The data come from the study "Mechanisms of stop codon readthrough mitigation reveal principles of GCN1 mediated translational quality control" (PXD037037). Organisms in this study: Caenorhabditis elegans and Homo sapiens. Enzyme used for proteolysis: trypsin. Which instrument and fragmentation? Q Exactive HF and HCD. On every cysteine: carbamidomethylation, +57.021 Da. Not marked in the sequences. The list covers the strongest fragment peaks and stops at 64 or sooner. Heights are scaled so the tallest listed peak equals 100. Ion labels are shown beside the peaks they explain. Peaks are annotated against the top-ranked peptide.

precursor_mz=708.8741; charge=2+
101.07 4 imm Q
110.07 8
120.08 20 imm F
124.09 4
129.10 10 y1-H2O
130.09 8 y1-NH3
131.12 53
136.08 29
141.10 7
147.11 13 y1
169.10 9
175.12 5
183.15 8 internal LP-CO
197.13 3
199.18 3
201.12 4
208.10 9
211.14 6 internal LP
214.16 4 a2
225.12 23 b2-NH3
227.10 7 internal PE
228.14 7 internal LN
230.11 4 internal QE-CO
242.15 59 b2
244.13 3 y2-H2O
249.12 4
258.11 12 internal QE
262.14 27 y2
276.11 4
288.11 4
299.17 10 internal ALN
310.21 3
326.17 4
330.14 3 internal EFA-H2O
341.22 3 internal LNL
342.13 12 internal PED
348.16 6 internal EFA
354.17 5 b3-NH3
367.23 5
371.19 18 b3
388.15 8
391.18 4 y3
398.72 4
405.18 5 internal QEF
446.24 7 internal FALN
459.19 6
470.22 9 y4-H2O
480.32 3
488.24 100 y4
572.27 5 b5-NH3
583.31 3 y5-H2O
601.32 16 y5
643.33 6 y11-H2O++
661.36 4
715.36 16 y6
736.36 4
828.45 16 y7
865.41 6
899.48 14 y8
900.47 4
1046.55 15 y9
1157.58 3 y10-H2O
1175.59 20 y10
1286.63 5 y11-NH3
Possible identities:
1) LQEFALNLPEDK 99%
Mods: none
Molecular formula: C64H101N15O21
Calculated mass: 1415.7296 Da
Precursor error: +2.8 ppm
Protein: Probable serine/threonine-protein phosphatase PP2A regulatory subunit (paa-1, Q09543)
Species: Caenorhabditis elegans
Residues whose order the peaks leave open: L1-Q2